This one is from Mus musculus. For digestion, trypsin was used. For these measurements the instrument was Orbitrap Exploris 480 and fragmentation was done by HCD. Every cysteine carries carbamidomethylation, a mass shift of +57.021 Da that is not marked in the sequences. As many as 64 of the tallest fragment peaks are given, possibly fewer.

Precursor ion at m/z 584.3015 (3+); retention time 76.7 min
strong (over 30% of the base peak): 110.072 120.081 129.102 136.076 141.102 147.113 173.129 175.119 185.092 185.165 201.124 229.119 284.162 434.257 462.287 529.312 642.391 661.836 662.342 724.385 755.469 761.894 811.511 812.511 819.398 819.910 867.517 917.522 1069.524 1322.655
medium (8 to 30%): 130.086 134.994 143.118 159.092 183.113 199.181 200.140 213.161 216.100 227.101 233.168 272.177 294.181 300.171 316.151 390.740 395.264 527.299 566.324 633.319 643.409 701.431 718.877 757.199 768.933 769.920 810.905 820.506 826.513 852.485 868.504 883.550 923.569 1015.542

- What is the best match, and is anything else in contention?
  LN(deam)SIGSYYKPWFFK [near certain]

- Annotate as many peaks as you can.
  Imm-F = 120.081 | y1-H2O = 129.102 | y1-NH3 = 130.086 | Imm-Y = 136.076 | y1 = 147.113 | Imm-W = 159.092 | a2 = 201.124 | b2 = 229.119 | y2 = 294.181 | b3 = 316.151 | y9++ = 633.319 | y10++ = 661.836 | y10++ isotope = 662.342 | y5 = 724.385 | y12++ = 761.894 | y13-NH3++ = 810.905 | y13++ = 819.398 | y6 = 852.485 | y7 = 1015.542 | y10 = 1322.655